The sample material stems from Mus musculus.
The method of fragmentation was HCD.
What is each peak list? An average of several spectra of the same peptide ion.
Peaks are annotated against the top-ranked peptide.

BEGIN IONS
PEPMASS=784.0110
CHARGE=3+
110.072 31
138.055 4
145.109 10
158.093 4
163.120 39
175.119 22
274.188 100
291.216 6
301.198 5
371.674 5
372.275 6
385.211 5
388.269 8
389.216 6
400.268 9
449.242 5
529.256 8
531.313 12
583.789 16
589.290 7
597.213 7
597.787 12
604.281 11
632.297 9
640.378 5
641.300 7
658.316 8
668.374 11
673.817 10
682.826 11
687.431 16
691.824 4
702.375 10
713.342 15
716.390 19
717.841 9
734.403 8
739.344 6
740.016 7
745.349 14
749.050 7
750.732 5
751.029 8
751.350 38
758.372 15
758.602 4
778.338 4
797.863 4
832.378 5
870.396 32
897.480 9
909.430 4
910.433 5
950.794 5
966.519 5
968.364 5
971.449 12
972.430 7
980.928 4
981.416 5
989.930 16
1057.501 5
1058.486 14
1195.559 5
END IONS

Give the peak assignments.
274.188	y2
751.350	prec-H3PO4^3
870.396	y8-H3PO4
110.072	imm. H
175.119	y1
989.930	b16-H3PO4^2
1058.486	y10-H3PO4
597.787	b8^2
531.313	b3
971.449	y9-H3PO4
682.826	b10-H2O^2
668.374	b4
145.109	cleaved tag
400.268	b2
897.480	b6
632.297	b9-H2O^2
658.316	y6-H3PO4
529.256	b7^2
589.290	y5
641.300	b9^2
372.275	a2
389.216	y3
449.242	b6^2
981.416	b15^2
640.378	a4
832.378	b13-H3PO4^2
968.364	y8
1057.501	b7
385.211	b5^2
778.338	prec-NH3^3
158.093	y1-NH3
691.824	b10^2
797.863	b12^2

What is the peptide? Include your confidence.
[+144.1021]-RVMHTQC[+57.0215]HSTPDS[+79.9663]AEDVR, high, 99%

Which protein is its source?
Alpha-2-HS-glycoprotein (Ahsg, P29699), residues 126 to 143.

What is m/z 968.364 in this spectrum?
The m/z 968.364 peak is y8, meaning the last 8 residues (PDSAEDVR), charge 1+.

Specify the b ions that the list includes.
b2, b3, b4, b5, b6, b7, b8, b9, b10, b12 and b15.